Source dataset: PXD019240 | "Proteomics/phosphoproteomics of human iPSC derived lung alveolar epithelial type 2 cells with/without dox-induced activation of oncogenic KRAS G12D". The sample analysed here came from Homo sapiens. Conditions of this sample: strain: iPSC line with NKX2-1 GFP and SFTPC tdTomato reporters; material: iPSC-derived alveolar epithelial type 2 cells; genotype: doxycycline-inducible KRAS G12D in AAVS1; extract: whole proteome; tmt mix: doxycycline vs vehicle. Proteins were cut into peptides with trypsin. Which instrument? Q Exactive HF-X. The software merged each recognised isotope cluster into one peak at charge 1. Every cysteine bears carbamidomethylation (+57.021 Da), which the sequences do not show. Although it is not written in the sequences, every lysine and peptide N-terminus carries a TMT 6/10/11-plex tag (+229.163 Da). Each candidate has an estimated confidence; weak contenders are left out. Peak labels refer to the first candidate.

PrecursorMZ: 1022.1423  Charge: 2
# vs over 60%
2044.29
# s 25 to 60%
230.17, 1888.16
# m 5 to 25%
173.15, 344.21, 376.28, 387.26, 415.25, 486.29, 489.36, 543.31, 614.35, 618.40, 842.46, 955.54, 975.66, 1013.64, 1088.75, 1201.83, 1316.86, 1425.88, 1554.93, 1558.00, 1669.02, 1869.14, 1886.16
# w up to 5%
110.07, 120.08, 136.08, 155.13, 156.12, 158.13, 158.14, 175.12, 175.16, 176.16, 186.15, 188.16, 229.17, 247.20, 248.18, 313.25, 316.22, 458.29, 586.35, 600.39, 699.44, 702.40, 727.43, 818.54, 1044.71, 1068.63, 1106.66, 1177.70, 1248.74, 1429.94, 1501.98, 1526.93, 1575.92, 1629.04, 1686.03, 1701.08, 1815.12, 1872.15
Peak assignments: 230.17 is whole tag, 316.22 is a1+, 344.21 is b1+, 376.28 is y1+, 387.26 is a2+, 415.25 is b2+, 458.29 is a3+, 486.29 is b3+, 489.36 is y2+, 543.31 is b4+, 586.35 is a5+, 600.39 is y3-H2O+, 614.35 is b5+, 618.40 is y3+, 699.44 is a6+, 727.43 is b6+, 842.46 is b7+, 955.54 is b8+, 975.66 is y4+, 1013.64 is precursor-NH3++, 1068.63 is b9+, 1088.75 is y5+, 1201.83 is y6+, 1316.86 is y7+, 1425.88 is b10+, 1429.94 is y8+, 1526.93 is a11+, 1554.93 is b11+, 1558.00 is y10+, 1629.04 is y11+
Top hit: NAAGALDLLKELK
Confidence: near certain
Mods: only the fixed ones
Calculated mass: 2042.2708 Da
Source protein: Transcription elongation factor A protein 1 (TCEA1, P23193)
Position in protein: 20-32